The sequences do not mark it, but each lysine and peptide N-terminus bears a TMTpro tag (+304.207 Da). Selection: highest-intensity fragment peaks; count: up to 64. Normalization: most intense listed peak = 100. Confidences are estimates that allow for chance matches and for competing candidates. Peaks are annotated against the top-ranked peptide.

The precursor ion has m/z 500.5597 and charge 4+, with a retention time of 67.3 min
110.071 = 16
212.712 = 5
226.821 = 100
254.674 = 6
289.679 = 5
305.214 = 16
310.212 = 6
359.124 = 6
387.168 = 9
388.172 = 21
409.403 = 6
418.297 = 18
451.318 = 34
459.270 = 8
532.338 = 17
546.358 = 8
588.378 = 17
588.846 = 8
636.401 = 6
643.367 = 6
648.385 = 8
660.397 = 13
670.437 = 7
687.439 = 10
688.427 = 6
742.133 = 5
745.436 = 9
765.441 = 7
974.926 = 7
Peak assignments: 451.318 is y1+, 588.378 is y2+, 687.439 is y3+, 459.270 is y5++, 418.297 is b1+, 532.338 is b2+, 660.397 is b3+, 643.367 is b3-NH3+, 310.212 is int. PVI, 110.071 is imm(H), 305.214 is intact tag
Rank 1: LNQPVIITEVHK, probability 0.99
Modified residues: only the fixed ones; Theoretical neutral mass: 1998.2123 Da; Precursor mass error: -1.3 ppm; Explained intensity: 41%; Bond coverage: 7 of 11; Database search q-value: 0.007; Protein match: Uncharacterized protein (Bd2496, Q6MKB0); Species: Bdellovibrio bacteriovorus; Observed mass: 1998.210 Da; Stretches of unproven order: P4-I7, T8-E9

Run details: The sample was sourced from Bdellovibrio bacteriovorus HD100. Recorded for this sample: strain: HD100 and K-12 MG1655; material: cell pellet; genotype: wild type; medium: Ca/HEPES buffer. Digestion protease: trypsin. Which instrument? Orbitrap Fusion Lumos.